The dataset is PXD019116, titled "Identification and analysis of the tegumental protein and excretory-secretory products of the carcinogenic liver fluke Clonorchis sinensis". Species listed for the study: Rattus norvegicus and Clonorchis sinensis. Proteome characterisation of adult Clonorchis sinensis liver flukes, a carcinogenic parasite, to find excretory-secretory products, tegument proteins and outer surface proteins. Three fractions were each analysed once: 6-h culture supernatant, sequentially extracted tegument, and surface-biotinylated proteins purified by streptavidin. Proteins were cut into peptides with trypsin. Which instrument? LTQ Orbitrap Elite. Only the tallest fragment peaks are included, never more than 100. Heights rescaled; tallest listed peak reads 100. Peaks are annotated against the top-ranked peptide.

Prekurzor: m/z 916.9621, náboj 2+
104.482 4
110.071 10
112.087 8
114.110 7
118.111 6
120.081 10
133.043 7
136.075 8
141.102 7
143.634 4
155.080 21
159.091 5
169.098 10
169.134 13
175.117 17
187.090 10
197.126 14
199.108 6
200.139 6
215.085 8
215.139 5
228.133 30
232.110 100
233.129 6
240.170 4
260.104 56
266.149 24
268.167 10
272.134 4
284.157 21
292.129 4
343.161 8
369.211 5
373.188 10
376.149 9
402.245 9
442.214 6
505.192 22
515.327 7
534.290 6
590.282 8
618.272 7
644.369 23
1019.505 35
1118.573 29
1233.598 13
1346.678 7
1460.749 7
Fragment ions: 175.117 y1, 402.245 y3, 515.327 y4, 644.369 y5, 1019.505 y8, 1118.573 y9, 1233.598 y10, 1346.678 y11, 260.104 b2, 373.188 b3, 272.134 y2-NH3, 133.043 a1, 232.110 a2, 169.134 int VP-CO, 197.126 int VP, 200.139 int IN-CO, 228.133 int IN, 343.161 int NLD, 376.149 int PYD, 505.192 int PYDE, 618.272 int PYDEI, 112.087 immonium R-NH3, 136.075 immonium Y
Interpretation: C(cam)VINLDVPYDEIINR
Probability: 99%
Runners-up: none close
PTMs: carbamidomethylation on C1 | Theoretical neutral mass: 1831.9138 Da | Bond coverage: 10 of 14 | Measured neutral mass: 1831.910 Da | Termini: one end was not made by the enzyme